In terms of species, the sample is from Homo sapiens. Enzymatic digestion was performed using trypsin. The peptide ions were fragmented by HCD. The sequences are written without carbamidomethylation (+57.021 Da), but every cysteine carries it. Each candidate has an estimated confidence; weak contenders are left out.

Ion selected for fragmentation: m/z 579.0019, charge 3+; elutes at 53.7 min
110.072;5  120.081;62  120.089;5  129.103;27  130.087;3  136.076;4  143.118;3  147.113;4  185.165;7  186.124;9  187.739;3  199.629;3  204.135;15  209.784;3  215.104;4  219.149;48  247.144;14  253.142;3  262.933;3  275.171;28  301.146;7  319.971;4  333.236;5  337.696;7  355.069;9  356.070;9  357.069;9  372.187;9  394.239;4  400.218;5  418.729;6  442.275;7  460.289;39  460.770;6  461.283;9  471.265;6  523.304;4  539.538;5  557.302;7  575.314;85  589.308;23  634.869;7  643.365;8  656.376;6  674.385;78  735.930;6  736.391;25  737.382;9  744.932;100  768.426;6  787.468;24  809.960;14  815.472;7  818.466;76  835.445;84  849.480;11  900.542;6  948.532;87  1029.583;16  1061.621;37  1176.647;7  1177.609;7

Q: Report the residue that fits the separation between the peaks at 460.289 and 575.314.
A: The interval measures 115.025 and matches aspartate (D), residue mass 115.027.

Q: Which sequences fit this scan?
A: VFGIRFDILVDGKAGK (99%)

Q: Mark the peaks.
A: 744.932: y14^2, 948.532: b8, 575.314: y6, 835.445: b7, 674.385: y7, 818.466: y15^2, 120.081: immonium F, 219.149: a2, 460.289: y5, 1061.621: b9, 275.171: y3, 129.103: y1-H2O, 787.468: y8, 204.135: y2, 247.144: b2, 809.960: y15-NH3^2, 186.124: y2-H2O, 372.187: int. DGKA, 337.696: y7^2, 557.302: y6-H2O, 656.376: y7-H2O, 735.930: y14-H2O^2, 400.218: int. VDGK, 394.239: y8^2, 147.113: y1, 215.104: int. VD, 130.087: y1-NH3